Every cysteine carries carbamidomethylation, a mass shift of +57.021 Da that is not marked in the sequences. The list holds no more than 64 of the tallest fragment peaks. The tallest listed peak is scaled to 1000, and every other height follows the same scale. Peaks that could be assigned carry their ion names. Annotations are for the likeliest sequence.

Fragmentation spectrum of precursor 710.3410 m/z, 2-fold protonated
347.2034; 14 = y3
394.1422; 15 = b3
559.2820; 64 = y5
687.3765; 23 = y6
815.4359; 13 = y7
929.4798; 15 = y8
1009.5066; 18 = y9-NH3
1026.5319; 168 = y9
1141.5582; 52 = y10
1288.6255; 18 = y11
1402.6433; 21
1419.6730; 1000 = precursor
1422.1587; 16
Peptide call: MFDPNQKPDTAR
P(correct): 0.90
Alternative assignments: nothing close
Modifications: none
Elemental formula: C60H94N18O20S
Precursor error: +4.4 ppm
Share of listed intensity explained: 97%
Bonds covered: 8 of 11
Protein match: Glutamate decarboxylase (Amuc_0372, B2UN99)
Protein positions: 1-12
Precursor neutral mass: 1418.667 Da

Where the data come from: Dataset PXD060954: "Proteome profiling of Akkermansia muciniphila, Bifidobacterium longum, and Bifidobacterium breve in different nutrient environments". Sample source (organism): Akkermansia muciniphila ATCC BAA-835. The sample: strain: ATCC BAA-835; treatment: monoculture; medium: BHI base medium; material: cell pellet; time: 24 h. Digestion enzyme: trypsin. These spectra were measured on timsTOF Pro.